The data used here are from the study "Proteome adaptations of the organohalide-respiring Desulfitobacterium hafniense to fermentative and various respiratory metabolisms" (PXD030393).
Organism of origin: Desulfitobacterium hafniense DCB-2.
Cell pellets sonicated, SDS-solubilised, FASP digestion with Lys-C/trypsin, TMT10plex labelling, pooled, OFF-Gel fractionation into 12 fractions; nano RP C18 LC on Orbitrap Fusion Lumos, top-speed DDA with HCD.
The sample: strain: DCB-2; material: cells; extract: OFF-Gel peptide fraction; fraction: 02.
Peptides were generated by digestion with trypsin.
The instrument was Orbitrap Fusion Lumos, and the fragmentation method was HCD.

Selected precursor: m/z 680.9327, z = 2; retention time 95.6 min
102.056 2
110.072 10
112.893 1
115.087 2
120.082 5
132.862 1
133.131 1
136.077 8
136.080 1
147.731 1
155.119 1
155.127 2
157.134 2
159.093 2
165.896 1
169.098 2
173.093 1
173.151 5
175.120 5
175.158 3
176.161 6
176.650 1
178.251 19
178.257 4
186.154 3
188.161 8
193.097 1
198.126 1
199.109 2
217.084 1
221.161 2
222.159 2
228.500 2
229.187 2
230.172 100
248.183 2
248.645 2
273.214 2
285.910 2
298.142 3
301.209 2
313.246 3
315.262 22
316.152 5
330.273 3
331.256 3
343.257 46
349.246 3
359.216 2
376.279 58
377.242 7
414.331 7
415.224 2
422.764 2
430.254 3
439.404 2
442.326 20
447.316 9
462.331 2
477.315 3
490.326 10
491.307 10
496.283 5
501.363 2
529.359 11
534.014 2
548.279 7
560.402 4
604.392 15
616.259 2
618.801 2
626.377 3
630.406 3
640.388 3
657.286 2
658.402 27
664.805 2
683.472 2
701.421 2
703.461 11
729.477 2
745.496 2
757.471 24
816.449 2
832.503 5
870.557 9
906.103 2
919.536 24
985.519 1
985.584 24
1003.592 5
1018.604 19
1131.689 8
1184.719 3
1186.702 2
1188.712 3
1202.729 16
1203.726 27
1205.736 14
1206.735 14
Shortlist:
- [TMT6plex]-LVSEVLDK[TMT6plex] [very high, 99%]
Error: +9.5 ppm; Matched intensity: 60%; Bonds covered: 7 of 7; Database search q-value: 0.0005; Neutral mass: 1359.851 Da
Marked peaks: immonium E = 102.056; int SE = 217.084; whole tag = 230.172; int VSE-H2O = 298.142; a1 = 315.262; int VSE = 316.152; b1 = 343.257; y1 = 376.279; a2 = 414.331; int VSEV = 415.224; b2 = 442.326; y2 = 491.307; a3 = 501.363; b3 = 529.359; y3 = 604.392; a4 = 630.406; b4-H2O = 640.388; b4 = 658.402; y4 = 703.461; a5 = 729.477; b5 = 757.471; y5 = 832.503; b6 = 870.557; y6 = 919.536; b7 = 985.584; y7 = 1018.604